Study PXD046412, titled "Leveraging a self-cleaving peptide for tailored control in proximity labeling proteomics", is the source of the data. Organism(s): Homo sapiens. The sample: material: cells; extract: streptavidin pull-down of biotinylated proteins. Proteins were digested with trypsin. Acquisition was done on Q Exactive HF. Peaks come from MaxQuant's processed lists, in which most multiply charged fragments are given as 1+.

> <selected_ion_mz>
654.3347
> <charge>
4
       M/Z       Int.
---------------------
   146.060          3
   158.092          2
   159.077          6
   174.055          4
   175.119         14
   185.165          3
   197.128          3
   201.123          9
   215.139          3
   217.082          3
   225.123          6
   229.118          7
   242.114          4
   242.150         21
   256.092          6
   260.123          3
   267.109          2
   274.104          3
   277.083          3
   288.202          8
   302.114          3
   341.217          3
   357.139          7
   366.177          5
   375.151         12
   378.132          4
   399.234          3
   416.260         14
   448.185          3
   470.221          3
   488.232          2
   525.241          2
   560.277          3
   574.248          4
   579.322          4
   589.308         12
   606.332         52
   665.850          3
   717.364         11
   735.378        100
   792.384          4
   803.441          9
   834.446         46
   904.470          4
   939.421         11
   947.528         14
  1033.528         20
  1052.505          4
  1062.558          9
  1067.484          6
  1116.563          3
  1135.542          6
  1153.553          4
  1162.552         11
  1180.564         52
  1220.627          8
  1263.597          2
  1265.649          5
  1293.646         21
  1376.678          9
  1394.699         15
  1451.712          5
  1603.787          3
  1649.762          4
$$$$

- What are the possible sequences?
  LQVEHPVTEM[Oxidation]ITGTDLVEW[Trp->Kynurenin]QLR (prob. 0.90)

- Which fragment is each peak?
  * 158.092 = y1-NH3
* 159.077 = internal-TG
* 175.119 = y1
* 197.128 = internal-PV
* 201.123 = internal-VT
* 215.139 = internal-IT
* 217.082 = internal-TD
* 225.123 = b2-NH3
* 229.118 = internal-VE
* 242.114 = internal-TGT-H2O
* 242.150 = b2
* 256.092 = internal-GTD-H2O
* 260.123 = internal-TGT
* 267.109 = internal-EH
* 274.104 = internal-GTD
* 277.083 = internal-EM[Oxidation]
* 288.202 = y2
* 341.217 = b3
* 366.177 = internal-VEH
* 375.151 = internal-TGTD
* 378.132 = internal-TEM[Oxidation]
* 399.234 = y3-NH3
* 416.260 = y3
* 448.185 = internal-EW[Trp->Kynurenin]Q
* 589.308 = b5-H2O
* 606.332 = y4
* 717.364 = y5-H2O
* 735.378 = y5
* 803.441 = b7
* 834.446 = y6
* 947.528 = y7
* 1033.528 = b9
* 1062.558 = y8
* 1116.563 = b10-CH4SO
* 1162.552 = b10-H2O
* 1180.564 = b10
* 1220.627 = y10
* 1265.649 = a11
* 1293.646 = b11
* 1376.678 = b12-H2O
* 1394.699 = b12
* 1451.712 = b13
* 1603.787 = b15-CH4SO

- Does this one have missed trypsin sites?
  The peptide contains none.

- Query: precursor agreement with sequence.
  Error in ppm: -0.4 (calculated m/z 654.3350).